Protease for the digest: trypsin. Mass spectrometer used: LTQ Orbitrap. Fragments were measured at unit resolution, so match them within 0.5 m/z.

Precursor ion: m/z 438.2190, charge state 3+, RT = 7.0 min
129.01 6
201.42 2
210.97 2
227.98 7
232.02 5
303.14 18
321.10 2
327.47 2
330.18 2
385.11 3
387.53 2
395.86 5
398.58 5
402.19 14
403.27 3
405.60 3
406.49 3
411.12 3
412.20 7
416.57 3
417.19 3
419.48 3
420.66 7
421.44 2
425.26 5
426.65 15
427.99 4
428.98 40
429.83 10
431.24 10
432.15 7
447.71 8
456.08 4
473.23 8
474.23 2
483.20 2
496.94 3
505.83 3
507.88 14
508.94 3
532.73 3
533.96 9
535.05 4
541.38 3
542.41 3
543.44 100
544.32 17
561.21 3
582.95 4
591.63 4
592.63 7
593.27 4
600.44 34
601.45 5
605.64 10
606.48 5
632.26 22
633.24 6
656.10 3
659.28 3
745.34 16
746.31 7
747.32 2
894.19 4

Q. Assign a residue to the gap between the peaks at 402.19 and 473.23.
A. The step is 71.04; alanine (A) has residue mass 71.04 and matches it.

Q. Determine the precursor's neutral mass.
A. From (m/z − 1.00728) × 3 we get 1311.635 Da.

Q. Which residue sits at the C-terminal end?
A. Arginine [R].

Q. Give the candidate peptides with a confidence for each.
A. LNAM[Oxidation]AHDAAVAGR, probability 0.98

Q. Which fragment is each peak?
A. {"y2": 232.02, "y3": 303.14, "y7++": 330.18, "y4": 402.19, "y4 M+1": 403.27, "b8++": 420.66, "y5": 473.23, "y5 M+1": 474.23, "b10++": 505.83, "y10++": 507.88, "b11++": 541.38, "y11++": 543.44, "y12++": 600.44, "y7": 659.28}

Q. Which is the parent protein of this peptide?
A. TonB-dependent receptor BfrD (bfrD, A0ABM9IQM6, Ralstonia pickettii), residues 213 to 225; the same sequence is also encoded elsewhere (other genes: 3).

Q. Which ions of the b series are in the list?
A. b8, b10 and b11.